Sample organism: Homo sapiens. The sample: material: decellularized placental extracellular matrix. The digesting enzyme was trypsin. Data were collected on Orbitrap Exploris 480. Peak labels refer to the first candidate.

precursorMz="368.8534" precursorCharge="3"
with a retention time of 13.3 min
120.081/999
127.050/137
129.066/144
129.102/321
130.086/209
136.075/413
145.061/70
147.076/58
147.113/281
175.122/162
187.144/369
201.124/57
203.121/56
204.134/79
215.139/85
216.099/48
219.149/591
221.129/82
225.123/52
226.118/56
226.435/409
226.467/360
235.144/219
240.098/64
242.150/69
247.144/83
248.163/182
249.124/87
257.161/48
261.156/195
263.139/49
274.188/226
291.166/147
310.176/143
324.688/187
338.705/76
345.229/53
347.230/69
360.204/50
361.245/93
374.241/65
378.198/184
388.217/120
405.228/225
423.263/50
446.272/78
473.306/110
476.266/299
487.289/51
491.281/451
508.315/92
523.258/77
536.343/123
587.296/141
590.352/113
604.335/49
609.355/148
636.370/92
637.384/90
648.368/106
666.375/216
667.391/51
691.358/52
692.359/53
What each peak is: y1+ +R (175.122), y2+ +V (274.188), y3+ +M (405.228), y3++ (203.121), y4+ +A (476.266), y5+ +Q (604.335), y6+ +S (691.358), y2-NH3+ (257.161), y5-NH3+ (587.296), a2+ (145.061)
Assignment: GDLQSQAMVR
Chance of being right: 90%
Could also be: -
Modifications: none
Chemical formula: C44H77N15O16S
Error: -0.9 ppm
Intensity explained: 13%
Bond coverage: 6 of 9
From protein: Collagen alpha-1(XIV) chain (COL14A1, Q05707)
Organism: Homo sapiens
Residues the ladder does not order: G1-Q4